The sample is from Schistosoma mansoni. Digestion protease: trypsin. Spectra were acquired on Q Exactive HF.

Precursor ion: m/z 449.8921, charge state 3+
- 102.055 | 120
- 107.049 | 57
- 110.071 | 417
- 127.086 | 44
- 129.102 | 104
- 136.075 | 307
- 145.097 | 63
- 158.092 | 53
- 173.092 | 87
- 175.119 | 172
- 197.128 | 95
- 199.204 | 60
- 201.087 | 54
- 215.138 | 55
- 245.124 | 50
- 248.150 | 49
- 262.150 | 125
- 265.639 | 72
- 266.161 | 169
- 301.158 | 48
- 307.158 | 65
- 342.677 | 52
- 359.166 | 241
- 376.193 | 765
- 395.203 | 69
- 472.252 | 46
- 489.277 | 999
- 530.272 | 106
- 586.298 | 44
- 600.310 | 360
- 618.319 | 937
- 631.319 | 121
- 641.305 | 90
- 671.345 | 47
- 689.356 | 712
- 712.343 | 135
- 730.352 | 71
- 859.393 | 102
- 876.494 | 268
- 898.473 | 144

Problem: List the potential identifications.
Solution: HKEYTAEINSR (prob. 0.99)

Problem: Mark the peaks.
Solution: 175.119 = y1, 262.150 = y2, 376.193 = y3, 489.277 = y4, 618.319 = y5, 689.356 = y6, 266.161 = b2, 395.203 = b3, 730.352 = b6, 859.393 = b7, 158.092 = y1-NH3, 245.124 = y2-NH3, 359.166 = y3-NH3, 472.252 = y4-NH3, 600.310 = y5-H2O, 671.345 = y6-H2O, 248.150 = b2-H2O, 641.305 = b5-H2O, 712.343 = b6-H2O, 145.097 = internal TA-CO, 173.092 = internal TA, 201.087 = internal AE, 102.055 = immonium E, 110.071 = immonium H, 136.075 = immonium Y